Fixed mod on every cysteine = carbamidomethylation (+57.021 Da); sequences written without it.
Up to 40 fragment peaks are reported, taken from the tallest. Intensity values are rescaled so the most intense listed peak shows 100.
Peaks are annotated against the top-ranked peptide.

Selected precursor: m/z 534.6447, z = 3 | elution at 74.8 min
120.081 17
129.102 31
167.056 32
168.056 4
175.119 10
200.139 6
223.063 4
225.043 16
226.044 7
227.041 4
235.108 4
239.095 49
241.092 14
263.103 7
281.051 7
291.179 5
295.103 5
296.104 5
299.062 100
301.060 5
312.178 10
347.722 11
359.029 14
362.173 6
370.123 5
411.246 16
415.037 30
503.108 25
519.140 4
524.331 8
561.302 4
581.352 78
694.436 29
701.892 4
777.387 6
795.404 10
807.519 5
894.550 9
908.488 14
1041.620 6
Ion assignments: imm(F) 120.081, y1+ 175.119, b2+ 200.139, y5++ 291.179, y2+ 312.178, y6++ 347.722, int(DFV) 362.173, y3+ 411.246, y4+ 524.331, b5+ 561.302, y5+ 581.352, y6+ 694.436, y12++ 701.892, b7-H2O+ 777.387, b7+ 795.404, y7+ 807.519, y8+ 894.550, b8+ 908.488, y9+ 1041.620
Plausible peptides:
1) AKDFVFSLLGLVHR, near certain
Error: +2.1 ppm
Intensity explained: 40%
Cleavages seen: 10 of 13
Protein match: Transmembrane protein 102 (TMEM102, Q8N9M5)
Stretches of unproven order: A1-K2, D3-V5

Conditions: Species: Homo sapiens. Recorded for this sample: strain: Jurkat; extract: K-GG peptide immunoprecipitation; method: SILAC triple labelling (light/medium/heavy), basic reversed-phase fractionation; fraction: basic reversed-phase fraction 8. The proteins were cleaved with trypsin. The fragments were produced by HCD.